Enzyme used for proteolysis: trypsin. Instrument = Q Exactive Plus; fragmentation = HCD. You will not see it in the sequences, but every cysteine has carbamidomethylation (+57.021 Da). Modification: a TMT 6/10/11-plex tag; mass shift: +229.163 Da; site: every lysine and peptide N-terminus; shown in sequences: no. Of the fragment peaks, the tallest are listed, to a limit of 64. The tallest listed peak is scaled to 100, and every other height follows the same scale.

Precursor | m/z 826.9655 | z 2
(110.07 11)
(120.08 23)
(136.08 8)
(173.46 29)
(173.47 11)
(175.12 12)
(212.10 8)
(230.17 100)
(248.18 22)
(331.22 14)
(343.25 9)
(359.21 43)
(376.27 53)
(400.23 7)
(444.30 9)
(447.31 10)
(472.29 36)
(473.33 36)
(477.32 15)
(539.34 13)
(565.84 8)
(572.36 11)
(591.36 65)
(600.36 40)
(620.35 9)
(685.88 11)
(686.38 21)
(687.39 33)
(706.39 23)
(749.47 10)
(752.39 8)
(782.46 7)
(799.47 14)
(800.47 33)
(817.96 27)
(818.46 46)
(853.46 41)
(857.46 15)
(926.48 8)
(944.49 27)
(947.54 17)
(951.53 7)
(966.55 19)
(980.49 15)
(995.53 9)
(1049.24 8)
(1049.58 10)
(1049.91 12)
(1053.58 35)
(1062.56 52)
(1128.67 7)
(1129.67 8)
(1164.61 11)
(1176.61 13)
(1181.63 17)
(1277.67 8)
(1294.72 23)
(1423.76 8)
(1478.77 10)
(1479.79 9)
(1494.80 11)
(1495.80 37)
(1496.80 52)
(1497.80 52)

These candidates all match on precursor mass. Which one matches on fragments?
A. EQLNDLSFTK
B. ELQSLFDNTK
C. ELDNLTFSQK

B

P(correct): 99%
Assignments: immonium F at 120.08 | intact tag at 230.17 | a1 at 331.22 | b1 at 359.21 | y1 at 376.27 | a2 at 444.30 | b2 at 472.29 | y2 at 477.32 | a3 at 572.36 | y3 at 591.36 | b3 at 600.36 | b4 at 687.39 | y4 at 706.39 | b5-H2O at 782.46 | b5 at 800.47 | precursor-H2O++ at 817.96 | precursor-NH3++ at 818.46 | y5 at 853.46 | b6 at 947.54 | y6 at 966.55 | y7 at 1053.58 | b7 at 1062.56 | y8-NH3 at 1164.61 | b8 at 1176.61 | y8 at 1181.63 | y9 at 1294.72